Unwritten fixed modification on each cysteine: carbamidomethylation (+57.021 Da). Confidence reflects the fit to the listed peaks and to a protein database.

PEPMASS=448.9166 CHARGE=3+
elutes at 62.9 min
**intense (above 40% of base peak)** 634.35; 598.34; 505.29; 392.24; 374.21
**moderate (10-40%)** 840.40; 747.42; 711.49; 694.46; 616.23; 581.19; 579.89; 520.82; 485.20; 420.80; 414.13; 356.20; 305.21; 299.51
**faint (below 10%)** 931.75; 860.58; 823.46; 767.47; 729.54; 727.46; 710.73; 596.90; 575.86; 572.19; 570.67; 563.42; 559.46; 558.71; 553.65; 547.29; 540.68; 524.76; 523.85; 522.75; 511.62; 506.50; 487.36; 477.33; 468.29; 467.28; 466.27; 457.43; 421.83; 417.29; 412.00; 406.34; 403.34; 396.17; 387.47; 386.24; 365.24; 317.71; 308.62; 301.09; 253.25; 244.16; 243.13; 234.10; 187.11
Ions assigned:
234.10,y2 +SK
305.21,y3 +A
392.24,y4 +S
505.29,y5 +L
634.35,y6 +E
317.71,y6++
747.42,y7 +L
374.21,y7++
860.58,y8 +L
466.27,y9++ +A
579.89,y11++ +NI
187.11,b2 +DA
301.09,b3 +N
414.13,b4 +I
485.20,b5 +A
243.13,b5++
598.34,b6 +L
299.51,b6++
711.49,b7 +L
356.20,b7++
840.40,b8 +E
420.80,b8++
477.33,b9++ +L
520.82,b10++ +S
487.36,y5-H2O
365.24,y7-H2O++
396.17,b4-H2O
823.46,b8-NH3
412.00,b8-H2O++
Match: DANIALLELSASK
Confidence: confident, 99%
Alternative assignments: nothing close
Mods: none | Calculated monoisotopic mass: 1343.7296 Da | Precursor error: -1.2 ppm | Backbone bonds with an ion: 10 of 12 | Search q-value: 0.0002 | Residues whose order the peaks leave open: D1-A2, S12-K13

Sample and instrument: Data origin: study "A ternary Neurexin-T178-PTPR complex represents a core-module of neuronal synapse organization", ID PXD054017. Organisms in this study: Mus musculus and Rattus norvegicus. The sample: material: brain membrane fraction; treatment: affinity purification with anti-NRX1A; method: Orbitrap Elite, CID top10. Cleaved with trypsin. Note that fragmentation was by CID. Low-resolution MS/MS; allow 0.5 m/z on fragment masses.